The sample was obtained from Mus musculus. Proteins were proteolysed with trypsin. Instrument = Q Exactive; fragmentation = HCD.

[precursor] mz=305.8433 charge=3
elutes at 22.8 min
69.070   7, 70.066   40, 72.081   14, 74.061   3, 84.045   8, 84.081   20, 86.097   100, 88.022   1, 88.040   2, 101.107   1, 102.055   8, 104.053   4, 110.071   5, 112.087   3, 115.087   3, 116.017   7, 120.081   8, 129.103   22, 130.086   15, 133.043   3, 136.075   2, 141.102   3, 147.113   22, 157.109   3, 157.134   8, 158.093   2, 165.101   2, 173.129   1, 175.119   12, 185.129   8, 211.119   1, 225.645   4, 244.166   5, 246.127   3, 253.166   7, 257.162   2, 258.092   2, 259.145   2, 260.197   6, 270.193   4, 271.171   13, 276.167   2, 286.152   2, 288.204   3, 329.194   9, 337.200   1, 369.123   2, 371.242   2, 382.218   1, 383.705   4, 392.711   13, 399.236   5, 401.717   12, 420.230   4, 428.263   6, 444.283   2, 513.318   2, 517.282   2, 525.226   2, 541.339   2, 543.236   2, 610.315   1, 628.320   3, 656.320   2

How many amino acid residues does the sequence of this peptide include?
The peptide is 7 residues long.

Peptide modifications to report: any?
Yes. Modification list: carbamidomethylation on C5.

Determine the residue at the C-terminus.
Lysine, K.

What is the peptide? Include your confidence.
{"IREPC[Carbamidomethyl]LK": 0.99}

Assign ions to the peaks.
70.07 imm P | 74.06 y1 2+ | 84.05 imm E-H2O | 84.08 imm K-NH3 | 86.10 imm L/I | 101.11 imm K | 102.06 imm E | 112.09 imm R-NH3 | 129.10 y1-H2O | 130.09 y1-NH3 | 133.04 imm C(cam) | 147.11 y1 | 253.17 b2-NH3 | 258.09 internal-PC[Carbamidomethyl] | 259.15 y4 2+ | 260.20 y2 | 270.19 b2 | 286.15 internal-RE | 371.24 a3 | 392.71 y6-H2O 2+ | 399.24 b3 | 401.72 y6 2+ | 420.23 y3 | 517.28 y4 | 543.24 internal-REPC[Carbamidomethyl] | 628.32 y5-H2O | 656.32 b5

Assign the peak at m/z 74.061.
Peak m/z 74.061 -> y1 2+: the last residue (K), charge 2+.

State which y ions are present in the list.
y1, y2, y3, y4 and y6.

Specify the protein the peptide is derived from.
Dynamin-1 (Dnm1, P39053), residues 420 to 426.